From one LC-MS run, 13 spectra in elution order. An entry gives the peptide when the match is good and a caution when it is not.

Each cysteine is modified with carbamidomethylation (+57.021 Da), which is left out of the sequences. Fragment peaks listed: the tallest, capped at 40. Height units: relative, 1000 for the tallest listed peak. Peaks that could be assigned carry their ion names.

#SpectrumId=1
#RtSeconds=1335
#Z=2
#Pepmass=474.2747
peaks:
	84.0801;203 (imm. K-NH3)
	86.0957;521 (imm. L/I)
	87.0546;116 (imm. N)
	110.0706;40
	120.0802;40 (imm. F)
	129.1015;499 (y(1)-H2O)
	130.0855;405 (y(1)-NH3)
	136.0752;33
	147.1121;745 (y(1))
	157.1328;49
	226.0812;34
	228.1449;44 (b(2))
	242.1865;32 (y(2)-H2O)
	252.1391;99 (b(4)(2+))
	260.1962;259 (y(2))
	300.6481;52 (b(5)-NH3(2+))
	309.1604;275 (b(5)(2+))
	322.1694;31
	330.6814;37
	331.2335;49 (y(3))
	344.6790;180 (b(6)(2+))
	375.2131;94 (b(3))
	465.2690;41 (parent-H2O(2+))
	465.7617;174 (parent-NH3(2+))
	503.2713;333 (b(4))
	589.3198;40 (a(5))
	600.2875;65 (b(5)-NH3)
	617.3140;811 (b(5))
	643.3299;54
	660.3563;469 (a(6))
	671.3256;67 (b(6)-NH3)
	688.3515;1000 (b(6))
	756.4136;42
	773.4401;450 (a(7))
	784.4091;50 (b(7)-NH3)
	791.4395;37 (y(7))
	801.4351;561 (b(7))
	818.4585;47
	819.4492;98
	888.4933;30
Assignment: RAFQNALK
Match probability: 99%
PTMs: none | Bond coverage: 7 of 7 | Protein's organism: Prevotella intermedia | Measured neutral mass: 946.535 Da

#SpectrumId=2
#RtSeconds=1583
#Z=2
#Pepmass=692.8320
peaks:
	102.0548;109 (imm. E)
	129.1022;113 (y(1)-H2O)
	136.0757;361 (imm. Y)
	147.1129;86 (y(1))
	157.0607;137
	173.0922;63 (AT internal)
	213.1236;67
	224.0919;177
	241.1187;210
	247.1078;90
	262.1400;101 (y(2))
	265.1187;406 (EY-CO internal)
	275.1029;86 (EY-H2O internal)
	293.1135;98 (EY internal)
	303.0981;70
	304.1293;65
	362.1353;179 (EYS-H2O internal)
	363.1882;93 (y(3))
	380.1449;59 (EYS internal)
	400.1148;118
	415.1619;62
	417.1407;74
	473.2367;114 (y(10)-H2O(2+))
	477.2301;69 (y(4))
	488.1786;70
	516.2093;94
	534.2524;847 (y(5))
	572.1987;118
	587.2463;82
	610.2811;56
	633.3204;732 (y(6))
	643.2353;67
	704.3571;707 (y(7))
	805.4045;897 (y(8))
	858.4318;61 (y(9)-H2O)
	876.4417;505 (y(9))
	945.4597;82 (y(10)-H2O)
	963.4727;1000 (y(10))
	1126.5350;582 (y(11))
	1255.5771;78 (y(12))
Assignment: QEYSATAVGNTDK via the M+1 peak
Match probability: 90%
PTMs: none | Bond coverage: 12 of 12 | Measured neutral mass: 1383.649 Da (M+1 peak)

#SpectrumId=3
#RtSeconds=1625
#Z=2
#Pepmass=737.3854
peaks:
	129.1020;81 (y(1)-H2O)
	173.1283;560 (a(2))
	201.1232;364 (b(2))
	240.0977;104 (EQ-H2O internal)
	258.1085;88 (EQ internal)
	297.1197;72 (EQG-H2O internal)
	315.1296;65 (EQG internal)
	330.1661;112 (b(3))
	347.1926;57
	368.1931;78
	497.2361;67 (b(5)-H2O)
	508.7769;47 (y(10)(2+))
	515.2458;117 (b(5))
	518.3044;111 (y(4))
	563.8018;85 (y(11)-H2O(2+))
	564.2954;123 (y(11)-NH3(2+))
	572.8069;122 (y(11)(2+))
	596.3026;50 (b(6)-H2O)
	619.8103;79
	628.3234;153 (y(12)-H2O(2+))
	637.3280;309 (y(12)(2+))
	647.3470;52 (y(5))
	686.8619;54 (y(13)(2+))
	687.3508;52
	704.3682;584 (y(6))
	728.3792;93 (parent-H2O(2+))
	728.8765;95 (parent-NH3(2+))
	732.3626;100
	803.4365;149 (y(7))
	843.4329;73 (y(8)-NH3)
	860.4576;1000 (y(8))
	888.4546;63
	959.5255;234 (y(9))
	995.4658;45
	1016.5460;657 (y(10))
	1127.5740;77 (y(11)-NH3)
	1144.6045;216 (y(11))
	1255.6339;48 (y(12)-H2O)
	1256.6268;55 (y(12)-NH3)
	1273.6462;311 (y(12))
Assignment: TVEQGVGVGETNRK
Match probability: 99%
PTMs: none | Bond coverage: 10 of 13 | Measured neutral mass: 1472.756 Da

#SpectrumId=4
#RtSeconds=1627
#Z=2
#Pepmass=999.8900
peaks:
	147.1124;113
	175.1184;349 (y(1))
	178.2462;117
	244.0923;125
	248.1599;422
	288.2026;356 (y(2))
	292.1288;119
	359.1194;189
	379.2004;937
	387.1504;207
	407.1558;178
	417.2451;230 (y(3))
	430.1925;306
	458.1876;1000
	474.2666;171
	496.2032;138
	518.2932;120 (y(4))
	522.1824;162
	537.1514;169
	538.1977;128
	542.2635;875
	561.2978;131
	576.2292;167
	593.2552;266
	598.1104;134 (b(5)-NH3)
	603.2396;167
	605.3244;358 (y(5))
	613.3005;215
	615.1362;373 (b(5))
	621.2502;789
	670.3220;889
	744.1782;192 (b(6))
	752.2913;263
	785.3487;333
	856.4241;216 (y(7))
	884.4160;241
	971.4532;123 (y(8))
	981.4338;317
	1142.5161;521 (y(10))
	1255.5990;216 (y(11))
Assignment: FNNADELGNDNHSTEIR + an iron(III) ion in place of three protons (+52.911 Da) (site open)
Match probability: 90%
Measured neutral mass: 1997.765 Da

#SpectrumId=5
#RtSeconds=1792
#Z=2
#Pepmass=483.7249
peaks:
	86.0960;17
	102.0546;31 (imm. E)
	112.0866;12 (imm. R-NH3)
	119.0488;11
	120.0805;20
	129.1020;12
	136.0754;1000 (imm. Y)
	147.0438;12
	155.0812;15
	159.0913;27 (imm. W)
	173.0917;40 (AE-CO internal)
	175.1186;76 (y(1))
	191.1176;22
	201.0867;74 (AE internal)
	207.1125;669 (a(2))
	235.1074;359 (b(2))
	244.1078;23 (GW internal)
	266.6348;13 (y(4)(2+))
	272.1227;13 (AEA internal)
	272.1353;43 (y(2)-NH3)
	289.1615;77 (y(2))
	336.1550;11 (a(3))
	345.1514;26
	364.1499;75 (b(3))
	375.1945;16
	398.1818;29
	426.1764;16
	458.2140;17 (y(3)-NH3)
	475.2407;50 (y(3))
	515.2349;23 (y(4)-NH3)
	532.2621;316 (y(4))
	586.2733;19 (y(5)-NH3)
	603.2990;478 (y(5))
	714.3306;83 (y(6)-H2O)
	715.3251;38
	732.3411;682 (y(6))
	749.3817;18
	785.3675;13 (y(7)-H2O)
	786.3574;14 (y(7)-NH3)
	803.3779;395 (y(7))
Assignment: YAEAGWNR
Match probability: 99%
PTMs: none | Bond coverage: 7 of 7 | Measured neutral mass: 965.435 Da

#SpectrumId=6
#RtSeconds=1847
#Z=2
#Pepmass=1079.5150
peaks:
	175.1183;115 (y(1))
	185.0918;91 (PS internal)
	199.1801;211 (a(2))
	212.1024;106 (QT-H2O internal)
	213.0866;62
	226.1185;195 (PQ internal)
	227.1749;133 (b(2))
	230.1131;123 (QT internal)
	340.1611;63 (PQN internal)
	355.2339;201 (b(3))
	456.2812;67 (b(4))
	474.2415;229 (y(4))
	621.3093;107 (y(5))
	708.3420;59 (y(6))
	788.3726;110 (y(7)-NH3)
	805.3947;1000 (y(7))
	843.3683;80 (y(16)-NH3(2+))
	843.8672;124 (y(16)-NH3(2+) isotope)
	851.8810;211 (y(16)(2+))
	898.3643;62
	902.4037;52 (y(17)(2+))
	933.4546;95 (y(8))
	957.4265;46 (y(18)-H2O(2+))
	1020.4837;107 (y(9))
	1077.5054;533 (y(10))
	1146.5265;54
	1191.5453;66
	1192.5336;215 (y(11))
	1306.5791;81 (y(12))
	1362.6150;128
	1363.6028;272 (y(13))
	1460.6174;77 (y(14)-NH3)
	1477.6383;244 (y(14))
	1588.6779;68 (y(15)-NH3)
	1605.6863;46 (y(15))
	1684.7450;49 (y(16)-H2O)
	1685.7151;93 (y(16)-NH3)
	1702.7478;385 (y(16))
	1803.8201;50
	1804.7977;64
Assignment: IIQTPQNGNN[+0.9840]GSQPSFGNQR
Match probability: 95%
PTMs: deamidation on N10 | Bond coverage: 16 of 19 | Measured neutral mass: 2157.015 Da

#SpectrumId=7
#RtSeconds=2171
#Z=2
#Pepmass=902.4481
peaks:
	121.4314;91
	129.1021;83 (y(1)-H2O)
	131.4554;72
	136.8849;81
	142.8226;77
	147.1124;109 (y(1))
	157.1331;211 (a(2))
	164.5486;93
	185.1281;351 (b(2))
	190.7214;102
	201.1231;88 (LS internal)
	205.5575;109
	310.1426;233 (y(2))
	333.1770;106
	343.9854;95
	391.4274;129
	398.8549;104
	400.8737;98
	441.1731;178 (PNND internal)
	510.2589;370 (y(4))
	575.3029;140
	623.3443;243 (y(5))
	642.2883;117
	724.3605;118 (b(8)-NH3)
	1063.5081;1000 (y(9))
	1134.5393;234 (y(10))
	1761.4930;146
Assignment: AILSGNNAPNNDISLM[+31.9898]K
Match probability: 40%
Measured neutral mass: 1802.882 Da

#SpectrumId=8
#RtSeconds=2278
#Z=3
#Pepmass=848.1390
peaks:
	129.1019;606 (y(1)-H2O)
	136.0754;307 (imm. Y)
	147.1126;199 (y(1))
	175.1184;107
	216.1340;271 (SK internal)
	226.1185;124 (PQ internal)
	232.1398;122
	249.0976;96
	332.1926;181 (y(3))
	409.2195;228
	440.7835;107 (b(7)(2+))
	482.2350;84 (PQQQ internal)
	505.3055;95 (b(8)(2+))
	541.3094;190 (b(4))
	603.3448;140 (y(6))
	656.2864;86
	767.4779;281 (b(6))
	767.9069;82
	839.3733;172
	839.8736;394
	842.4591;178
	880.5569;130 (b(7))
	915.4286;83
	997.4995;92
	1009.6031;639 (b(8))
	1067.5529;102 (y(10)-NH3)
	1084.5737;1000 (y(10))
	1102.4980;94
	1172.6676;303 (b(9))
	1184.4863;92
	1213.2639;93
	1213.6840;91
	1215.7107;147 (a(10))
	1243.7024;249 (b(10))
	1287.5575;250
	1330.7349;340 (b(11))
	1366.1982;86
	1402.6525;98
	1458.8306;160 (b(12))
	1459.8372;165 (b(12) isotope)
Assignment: RIQE[+14.0157]LILEYASKPQQQGTLGQK
Match probability: 85%
Alternative assignments: R[+14.0157]IQELILEYASKPQQQGTLGQK (5%)
Localization is not certain.
PTMs: methylation on E4 | Bond coverage: 11 of 21 | Measured neutral mass: 2541.395 Da

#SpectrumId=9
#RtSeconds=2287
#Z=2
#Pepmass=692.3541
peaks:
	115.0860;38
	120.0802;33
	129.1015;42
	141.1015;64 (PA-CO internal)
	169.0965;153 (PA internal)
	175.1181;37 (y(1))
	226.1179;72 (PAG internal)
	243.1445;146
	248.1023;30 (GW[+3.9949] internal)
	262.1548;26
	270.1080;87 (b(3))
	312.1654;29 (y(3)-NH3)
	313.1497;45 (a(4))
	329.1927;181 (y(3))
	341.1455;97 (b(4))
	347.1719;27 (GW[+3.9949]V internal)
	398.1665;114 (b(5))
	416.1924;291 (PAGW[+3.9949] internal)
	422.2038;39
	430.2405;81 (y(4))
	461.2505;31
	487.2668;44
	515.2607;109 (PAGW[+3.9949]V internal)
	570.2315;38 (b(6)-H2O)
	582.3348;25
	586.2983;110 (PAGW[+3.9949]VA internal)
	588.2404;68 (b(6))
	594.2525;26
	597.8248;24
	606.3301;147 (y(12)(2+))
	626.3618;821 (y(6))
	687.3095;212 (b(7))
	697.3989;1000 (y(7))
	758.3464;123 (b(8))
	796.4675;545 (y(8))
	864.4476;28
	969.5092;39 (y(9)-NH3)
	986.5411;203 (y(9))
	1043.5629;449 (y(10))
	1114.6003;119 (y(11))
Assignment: GDPAGW[+3.9949]VAPVTPGR
Match probability: 90%
PTMs: oxidation to kynurenine on W6 | Bond coverage: 10 of 13 | Protein's organism: Prevotella intermedia | Measured neutral mass: 1382.694 Da

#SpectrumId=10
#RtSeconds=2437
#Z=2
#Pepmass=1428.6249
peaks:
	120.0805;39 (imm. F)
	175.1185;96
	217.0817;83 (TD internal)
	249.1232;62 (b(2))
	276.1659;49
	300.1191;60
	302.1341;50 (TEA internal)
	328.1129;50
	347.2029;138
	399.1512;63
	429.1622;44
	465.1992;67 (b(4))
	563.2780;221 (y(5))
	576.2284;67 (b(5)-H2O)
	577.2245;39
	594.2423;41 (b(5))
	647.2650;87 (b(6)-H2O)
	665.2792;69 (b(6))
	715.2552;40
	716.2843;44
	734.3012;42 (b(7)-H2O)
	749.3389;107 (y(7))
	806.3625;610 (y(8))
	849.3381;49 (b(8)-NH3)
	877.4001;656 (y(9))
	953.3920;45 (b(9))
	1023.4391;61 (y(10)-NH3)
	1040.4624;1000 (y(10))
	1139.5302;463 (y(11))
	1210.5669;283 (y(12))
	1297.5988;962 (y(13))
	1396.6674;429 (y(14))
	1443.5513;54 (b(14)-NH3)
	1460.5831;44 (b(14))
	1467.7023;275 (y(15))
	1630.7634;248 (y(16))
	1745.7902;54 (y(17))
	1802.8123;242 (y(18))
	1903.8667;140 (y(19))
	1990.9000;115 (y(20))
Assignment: FTDTEASNSTGDYAVSAVYAGGES[+27.9949]EATK
Match probability: 50%
Alternative assignments: FTDTEASNSTGDYAVSAVYAGGESEAT[+27.9949]K (35%)
Localization is not certain.
Protein's organism: Prevotella intermedia | Measured neutral mass: 2855.235 Da

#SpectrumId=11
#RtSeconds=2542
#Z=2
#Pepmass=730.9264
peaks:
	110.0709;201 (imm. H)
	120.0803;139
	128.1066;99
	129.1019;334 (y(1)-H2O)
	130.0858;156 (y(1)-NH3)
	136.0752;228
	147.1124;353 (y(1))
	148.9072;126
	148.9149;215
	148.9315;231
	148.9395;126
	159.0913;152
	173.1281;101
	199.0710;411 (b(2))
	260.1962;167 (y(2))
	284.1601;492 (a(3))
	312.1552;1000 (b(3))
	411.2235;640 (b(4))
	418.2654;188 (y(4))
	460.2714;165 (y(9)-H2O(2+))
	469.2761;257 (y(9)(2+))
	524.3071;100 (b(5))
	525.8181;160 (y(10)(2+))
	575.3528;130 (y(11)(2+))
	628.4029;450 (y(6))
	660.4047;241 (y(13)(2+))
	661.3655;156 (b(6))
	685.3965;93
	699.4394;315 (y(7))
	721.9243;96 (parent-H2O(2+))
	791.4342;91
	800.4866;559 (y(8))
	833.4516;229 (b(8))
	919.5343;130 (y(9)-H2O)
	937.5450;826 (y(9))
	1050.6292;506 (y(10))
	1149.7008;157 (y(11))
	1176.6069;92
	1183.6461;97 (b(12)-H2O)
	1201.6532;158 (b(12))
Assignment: [+26.0157]-DGIVIHTAPISALK
Match probability: 90%
PTMs: an acetaldehyde adduct on the N-terminus | Bond coverage: 11 of 13 | Protein's organism: Prevotella intermedia | Measured neutral mass: 1459.838 Da

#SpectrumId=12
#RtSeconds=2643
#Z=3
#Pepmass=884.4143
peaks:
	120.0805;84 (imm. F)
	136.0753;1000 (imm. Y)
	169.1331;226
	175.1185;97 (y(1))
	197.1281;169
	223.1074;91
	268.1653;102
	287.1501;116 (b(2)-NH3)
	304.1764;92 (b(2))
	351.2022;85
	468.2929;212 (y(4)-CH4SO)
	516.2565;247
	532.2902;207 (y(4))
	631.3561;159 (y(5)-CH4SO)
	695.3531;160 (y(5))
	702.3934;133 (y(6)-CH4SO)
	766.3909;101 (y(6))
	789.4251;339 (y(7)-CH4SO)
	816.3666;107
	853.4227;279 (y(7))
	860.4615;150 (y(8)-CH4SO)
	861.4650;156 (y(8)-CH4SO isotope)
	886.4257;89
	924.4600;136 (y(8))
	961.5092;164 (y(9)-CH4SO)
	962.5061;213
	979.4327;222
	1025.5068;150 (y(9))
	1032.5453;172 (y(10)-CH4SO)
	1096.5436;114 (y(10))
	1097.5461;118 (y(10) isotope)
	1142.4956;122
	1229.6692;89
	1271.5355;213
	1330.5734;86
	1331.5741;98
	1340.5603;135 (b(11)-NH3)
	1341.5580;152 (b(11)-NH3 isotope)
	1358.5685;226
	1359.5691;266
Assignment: FRPNEGNYYESPTATASAYPLM[+15.9949]R
Match probability: 35%
Measured neutral mass: 2650.221 Da

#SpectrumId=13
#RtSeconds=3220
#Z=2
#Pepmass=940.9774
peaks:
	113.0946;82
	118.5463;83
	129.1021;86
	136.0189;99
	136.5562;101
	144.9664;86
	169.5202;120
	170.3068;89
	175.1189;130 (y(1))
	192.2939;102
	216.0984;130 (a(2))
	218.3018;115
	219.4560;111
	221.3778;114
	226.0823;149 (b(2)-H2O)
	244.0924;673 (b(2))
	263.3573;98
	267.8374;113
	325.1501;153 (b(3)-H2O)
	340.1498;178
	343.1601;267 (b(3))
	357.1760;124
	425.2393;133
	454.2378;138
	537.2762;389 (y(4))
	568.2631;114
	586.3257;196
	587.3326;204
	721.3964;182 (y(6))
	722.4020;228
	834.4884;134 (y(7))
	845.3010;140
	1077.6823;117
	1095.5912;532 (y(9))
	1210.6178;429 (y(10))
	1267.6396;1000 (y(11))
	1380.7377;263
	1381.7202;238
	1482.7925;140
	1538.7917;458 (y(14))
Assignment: NEVGTLGN[+0.9840]NFLAITFNR
Match probability: 98%
PTMs: deamidation on N8 | Bond coverage: 9 of 16 | Measured neutral mass: 1879.940 Da

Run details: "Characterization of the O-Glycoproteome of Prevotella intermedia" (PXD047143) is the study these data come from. Origin (species): Prevotella intermedia ATCC 25611 = DSM 20706. The sample: strain: ATCC 25611. Proteolytic enzyme: trypsin. Spectrometer: Orbitrap Fusion Lumos.